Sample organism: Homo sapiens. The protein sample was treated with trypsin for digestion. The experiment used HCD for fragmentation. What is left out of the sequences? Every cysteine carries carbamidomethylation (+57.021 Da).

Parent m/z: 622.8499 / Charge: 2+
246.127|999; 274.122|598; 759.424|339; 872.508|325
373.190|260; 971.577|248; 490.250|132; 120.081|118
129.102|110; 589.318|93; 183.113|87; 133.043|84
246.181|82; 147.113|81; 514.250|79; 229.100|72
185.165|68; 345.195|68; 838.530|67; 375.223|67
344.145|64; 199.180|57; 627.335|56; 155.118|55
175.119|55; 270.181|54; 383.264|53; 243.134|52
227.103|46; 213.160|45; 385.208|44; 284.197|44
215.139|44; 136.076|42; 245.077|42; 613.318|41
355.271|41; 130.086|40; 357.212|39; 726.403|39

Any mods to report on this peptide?
Modifications to report: none.

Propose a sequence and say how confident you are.
CLVLGLVDEVK (99%)

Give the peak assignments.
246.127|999 a2; 274.122|598 b2; 759.424|339 y7; 872.508|325 y8
373.190|260 b3; 971.577|248 y9; 490.250|132 y4; 120.081|118 n/a
129.102|110 y1-H2O; 589.318|93 y5; 183.113|87 n/a; 133.043|84 a1
246.181|82 y2; 147.113|81 y1; 514.250|79 n/a; 229.100|72 n/a
185.165|68 internal LV-CO; 345.195|68 a3; 838.530|67 n/a; 375.223|67 y3
344.145|64 internal VDE; 199.180|57 n/a; 627.335|56 n/a; 155.118|55 n/a
175.119|55 n/a; 270.181|54 internal VLG; 383.264|53 internal LVLG; 243.134|52 n/a
227.103|46 n/a; 213.160|45 internal LV; 385.208|44 internal GLVD; 284.197|44 internal LGL
215.139|44 n/a; 136.076|42 n/a; 245.077|42 internal DE; 613.318|41 n/a
355.271|41 n/a; 130.086|40 y1-NH3; 357.212|39 y3-H2O; 726.403|39 n/a